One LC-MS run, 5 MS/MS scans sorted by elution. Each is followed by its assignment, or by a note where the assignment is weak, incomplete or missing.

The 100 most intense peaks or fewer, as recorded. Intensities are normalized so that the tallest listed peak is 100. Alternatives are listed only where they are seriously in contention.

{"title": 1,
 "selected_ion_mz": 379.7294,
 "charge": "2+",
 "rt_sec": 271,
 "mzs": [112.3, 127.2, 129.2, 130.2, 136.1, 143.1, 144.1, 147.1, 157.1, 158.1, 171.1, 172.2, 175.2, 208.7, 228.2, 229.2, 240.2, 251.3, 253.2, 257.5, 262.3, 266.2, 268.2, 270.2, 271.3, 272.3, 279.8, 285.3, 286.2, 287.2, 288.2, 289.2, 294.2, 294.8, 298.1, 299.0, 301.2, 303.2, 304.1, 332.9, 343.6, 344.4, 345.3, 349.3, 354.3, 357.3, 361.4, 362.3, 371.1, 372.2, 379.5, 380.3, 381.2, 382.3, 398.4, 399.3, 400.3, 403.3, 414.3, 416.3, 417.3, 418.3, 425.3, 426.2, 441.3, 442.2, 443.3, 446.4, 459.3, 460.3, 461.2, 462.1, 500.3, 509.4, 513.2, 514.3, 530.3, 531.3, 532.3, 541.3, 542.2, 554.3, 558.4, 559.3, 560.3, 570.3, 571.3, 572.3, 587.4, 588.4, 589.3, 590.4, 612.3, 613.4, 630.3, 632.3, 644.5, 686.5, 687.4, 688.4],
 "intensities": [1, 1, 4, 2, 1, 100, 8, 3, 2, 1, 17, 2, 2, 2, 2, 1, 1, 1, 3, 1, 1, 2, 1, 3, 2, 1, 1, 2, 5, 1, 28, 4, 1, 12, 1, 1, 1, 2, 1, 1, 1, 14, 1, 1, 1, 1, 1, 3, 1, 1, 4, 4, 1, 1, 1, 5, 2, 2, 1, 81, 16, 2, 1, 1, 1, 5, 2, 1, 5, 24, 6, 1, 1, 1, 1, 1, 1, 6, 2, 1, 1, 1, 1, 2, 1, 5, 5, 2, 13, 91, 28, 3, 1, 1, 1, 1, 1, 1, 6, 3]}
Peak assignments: 143.1: a2; 588.4: y5; 416.3: y3; 589.3: y5 isotope; 171.1: b2; 417.3: y3 isotope; 344.4: y6 2+; 294.8: y5 2+; 531.3: y4; 687.4: y6; 399.3: y3-NH3; 571.3: y5-NH3; 286.2: y2-NH3; 688.4: y6 isotope; 147.1: y1; 303.2: y2; 532.3: y4 isotope; 572.3: y5-NH3 isotope; 400.3: y3-NH3 isotope
Potential peptides: {"AVGN[Deamidated]LRK": "very strong"}
PTMs: deamidation on N4; Monoisotopic mass: 757.4446 Da; Precursor mass error: -0.5 ppm

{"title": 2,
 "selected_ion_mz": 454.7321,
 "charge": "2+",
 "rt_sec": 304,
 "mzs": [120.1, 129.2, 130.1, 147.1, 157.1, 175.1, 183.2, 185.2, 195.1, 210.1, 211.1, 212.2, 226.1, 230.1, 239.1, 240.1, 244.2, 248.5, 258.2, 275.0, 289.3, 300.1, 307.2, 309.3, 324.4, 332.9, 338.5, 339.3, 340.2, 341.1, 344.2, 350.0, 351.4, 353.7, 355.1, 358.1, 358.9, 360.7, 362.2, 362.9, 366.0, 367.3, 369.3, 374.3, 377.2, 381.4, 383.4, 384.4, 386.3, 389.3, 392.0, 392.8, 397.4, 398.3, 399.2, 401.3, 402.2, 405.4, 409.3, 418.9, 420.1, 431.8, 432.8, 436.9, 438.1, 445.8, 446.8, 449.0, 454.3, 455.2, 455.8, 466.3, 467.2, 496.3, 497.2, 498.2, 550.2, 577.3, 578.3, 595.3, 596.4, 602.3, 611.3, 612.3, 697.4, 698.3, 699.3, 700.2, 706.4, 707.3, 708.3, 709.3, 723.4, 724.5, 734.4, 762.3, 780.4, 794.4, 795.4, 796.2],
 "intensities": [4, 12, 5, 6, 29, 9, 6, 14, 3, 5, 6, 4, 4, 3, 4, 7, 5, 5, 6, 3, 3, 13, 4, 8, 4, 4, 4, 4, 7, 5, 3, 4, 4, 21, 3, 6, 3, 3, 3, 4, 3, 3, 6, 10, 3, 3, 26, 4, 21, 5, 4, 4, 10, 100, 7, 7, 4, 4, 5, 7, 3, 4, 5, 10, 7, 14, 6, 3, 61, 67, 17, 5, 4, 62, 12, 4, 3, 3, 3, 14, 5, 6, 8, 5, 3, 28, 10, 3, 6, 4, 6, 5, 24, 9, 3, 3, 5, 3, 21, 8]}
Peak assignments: 398.3: y7 2+; 496.3: y4; 157.1: y1-H2O; 698.3: y6; 795.4: y7; 445.8: parent-H2O 2+; 497.2: y4 isotope; 699.3: y6 isotope; 175.1: y1; 611.3: y5; 796.2: y7 isotope; 211.1: b2; 183.2: a2; 734.4: b7
Potential peptides: {"IPSN[Deamidated]PSHR": "very strong"}
PTMs: deamidation on N4; Monoisotopic mass: 907.4512 Da; Precursor mass error: -1.7 ppm

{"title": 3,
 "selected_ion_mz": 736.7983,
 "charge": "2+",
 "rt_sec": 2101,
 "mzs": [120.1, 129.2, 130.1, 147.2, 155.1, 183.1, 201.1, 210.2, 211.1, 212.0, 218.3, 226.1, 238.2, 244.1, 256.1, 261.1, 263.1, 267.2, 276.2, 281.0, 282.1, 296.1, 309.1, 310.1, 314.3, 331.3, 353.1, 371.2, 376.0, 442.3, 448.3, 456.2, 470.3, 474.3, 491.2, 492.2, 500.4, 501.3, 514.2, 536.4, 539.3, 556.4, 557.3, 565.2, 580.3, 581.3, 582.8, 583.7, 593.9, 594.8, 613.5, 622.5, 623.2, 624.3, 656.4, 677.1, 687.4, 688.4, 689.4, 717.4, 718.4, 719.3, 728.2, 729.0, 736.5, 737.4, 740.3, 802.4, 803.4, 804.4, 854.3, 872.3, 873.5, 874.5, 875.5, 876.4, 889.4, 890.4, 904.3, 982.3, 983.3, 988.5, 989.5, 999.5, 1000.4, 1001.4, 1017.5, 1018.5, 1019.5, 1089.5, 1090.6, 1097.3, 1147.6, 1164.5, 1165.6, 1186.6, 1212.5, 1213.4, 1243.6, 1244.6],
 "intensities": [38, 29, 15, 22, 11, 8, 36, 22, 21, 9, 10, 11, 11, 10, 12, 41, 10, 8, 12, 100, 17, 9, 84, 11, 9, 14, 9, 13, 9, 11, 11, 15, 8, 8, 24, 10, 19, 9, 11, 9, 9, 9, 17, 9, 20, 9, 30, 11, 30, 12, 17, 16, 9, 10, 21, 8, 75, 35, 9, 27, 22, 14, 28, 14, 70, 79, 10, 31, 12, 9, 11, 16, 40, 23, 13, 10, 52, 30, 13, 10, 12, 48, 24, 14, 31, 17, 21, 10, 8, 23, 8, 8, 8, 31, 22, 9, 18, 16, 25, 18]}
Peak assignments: no ion series assigned
Potential peptides: unassigned

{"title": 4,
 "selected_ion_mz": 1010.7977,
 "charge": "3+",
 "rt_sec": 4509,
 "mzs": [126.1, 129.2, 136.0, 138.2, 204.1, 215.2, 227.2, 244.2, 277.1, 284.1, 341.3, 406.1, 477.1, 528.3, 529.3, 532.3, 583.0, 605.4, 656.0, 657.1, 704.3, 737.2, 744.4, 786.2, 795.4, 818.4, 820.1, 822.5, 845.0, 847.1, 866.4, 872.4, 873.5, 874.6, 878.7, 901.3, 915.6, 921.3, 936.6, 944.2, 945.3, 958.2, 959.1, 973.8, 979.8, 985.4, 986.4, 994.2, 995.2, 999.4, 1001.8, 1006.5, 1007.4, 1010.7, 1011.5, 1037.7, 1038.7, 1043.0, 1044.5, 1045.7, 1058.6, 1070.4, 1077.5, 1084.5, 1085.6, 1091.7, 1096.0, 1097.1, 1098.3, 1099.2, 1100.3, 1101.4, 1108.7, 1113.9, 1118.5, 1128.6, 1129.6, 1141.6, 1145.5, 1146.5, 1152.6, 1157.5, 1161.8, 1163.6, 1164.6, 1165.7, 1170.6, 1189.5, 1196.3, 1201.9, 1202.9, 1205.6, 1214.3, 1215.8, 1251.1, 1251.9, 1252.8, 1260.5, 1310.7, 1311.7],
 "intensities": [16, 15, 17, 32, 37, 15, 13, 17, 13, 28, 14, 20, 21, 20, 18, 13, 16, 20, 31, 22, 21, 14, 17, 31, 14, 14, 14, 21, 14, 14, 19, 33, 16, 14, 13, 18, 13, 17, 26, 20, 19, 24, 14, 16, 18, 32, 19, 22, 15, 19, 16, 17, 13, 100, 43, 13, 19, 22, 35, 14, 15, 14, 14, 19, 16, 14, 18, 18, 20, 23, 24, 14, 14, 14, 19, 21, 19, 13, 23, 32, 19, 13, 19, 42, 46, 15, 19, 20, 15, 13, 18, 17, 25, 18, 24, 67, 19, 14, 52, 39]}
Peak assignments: no ion series assigned
Potential peptides: no peptide assigned

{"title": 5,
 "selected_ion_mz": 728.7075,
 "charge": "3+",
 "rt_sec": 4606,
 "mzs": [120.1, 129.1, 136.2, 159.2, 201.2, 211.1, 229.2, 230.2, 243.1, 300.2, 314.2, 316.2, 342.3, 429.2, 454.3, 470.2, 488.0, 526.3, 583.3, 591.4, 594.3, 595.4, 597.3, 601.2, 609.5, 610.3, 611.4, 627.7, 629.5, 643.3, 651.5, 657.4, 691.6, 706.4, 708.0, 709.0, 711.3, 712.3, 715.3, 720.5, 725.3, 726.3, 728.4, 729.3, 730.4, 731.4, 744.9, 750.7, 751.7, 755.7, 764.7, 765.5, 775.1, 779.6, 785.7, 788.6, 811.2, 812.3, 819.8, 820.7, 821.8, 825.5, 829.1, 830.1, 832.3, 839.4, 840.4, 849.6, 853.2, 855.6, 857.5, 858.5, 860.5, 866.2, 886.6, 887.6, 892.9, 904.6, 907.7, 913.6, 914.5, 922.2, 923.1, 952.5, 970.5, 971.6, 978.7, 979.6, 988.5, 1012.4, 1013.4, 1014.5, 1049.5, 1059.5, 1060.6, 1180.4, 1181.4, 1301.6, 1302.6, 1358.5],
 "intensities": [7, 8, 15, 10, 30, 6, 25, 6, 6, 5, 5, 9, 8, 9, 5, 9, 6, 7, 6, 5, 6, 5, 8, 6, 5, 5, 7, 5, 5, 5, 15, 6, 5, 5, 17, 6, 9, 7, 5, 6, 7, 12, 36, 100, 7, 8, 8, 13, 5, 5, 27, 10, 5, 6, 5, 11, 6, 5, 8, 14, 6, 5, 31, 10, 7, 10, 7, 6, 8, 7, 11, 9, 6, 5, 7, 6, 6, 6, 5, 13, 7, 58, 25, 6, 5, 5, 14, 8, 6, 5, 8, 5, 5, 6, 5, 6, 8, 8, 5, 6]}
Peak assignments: 922.2: y15 2+; 829.1: y14 2+; 201.2: a2; 764.7: y13 2+; 229.2: b2; 708.0: y12 2+; 651.5: y11 2+; 978.7: y16 2+; 159.2: W immonium; 731.4: y6; 342.3: b3; 129.1: y1-H2O; 1301.6: y11; 120.1: F immonium; 988.5: y8; 1059.5: y9; 860.5: y7; 657.4: b5; 211.1: b2-H2O; 1302.6: y11 isotope; 314.2: a3
Potential peptides: {"DLIWELLNQAQEHFGKDK": "very strong"}
PTMs: none; Monoisotopic mass: 2183.1011 Da; Precursor mass error: -0.2 ppm

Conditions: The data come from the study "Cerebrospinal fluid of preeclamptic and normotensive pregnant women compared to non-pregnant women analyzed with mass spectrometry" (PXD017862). The specimen is from Homo sapiens. The study asks whether pregnancy-related proteins in cerebrospinal fluid are associated with preeclampsia. CSF collected at spinal anesthesia from preeclamptic women, normotensive pregnant women and non-pregnant women was compared by label-free proteomics. Sample conditions: material: cerebrospinal fluid. Cleavage enzyme: trypsin. The mass spectrometer used was Orbitrap Fusion Lumos, with HCD as the fragmentation method. Fragments were measured at unit resolution, so match them within 0.5 m/z.